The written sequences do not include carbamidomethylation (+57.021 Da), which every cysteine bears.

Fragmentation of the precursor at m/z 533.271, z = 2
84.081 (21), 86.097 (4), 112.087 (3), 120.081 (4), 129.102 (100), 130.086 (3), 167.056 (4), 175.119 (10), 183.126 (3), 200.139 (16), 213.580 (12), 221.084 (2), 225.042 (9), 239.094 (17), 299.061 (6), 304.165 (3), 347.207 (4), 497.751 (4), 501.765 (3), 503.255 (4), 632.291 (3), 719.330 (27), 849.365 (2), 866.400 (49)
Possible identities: {"AKFSEQAER": 0.99}
Formula: C45H72N14O16
Calculated monoisotopic mass: 1064.5251 Da
Cleavages seen: 7 of 8
From protein: 14-3-3 domain-containing protein (DPMN_187485, A0A9D4I938)
Precursor neutral mass: 1064.527 Da
Order not shown by the fragments: Q6-A7
Annotated peaks: 866.40: y7 | 719.33: y6 | 84.08: immonium K-NH3 | 200.14: b2 | 175.12: y1 | 347.21: b3 | 120.08: immonium F | 503.26: y4 | 497.75: y8(2+) | 632.29: y5 | 304.17: y2 | 112.09: immonium R-NH3 | 849.37: y7-NH3

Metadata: Source organism: Dreissena polymorpha. Peptides were generated by digestion with trypsin. Spectra were acquired on Q Exactive.